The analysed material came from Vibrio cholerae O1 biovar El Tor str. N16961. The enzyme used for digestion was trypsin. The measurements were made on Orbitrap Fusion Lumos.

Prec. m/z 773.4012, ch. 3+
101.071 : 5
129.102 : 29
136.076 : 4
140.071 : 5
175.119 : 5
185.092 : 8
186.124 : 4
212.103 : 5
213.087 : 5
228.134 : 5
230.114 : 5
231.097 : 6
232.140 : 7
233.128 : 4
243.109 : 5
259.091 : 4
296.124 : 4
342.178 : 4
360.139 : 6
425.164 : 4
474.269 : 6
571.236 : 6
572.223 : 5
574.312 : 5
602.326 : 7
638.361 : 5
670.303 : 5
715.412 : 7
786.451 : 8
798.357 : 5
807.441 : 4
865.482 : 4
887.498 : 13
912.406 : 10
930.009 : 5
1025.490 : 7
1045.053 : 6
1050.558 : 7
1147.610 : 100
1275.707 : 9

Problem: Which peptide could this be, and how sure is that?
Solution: QTTEEVQNLKPYTALQLEGR - very strong, 99%

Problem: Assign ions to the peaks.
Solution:
mz,ion
175.119,y1 +R
232.140,y2 +G
474.269,y4 +LE
602.326,y5 +Q
715.412,y6 +L
786.451,y7 +A
887.498,y8 +T
1050.558,y9 +Y
1147.610,y10 +P
574.312,y10^2+
1275.707,y11 +K
638.361,y11^2+
865.482,y15^2+
930.009,y16^2+ +E
1045.053,y18^2+ +TE
230.114,b2 +QT
807.441,y14-NH3^2+
212.103,b2-H2O
213.087,b2-NH3
571.236,b5-H2O
572.223,b5-NH3
670.303,b6-H2O
798.357,b7-H2O
912.406,b8-H2O
1025.490,b9-H2O
101.071,a1
228.134,internal VQ
231.097,internal TE
243.109,internal QN
259.091,internal EE
342.178,internal VQN
360.139,internal TEE
136.076,imm(Y)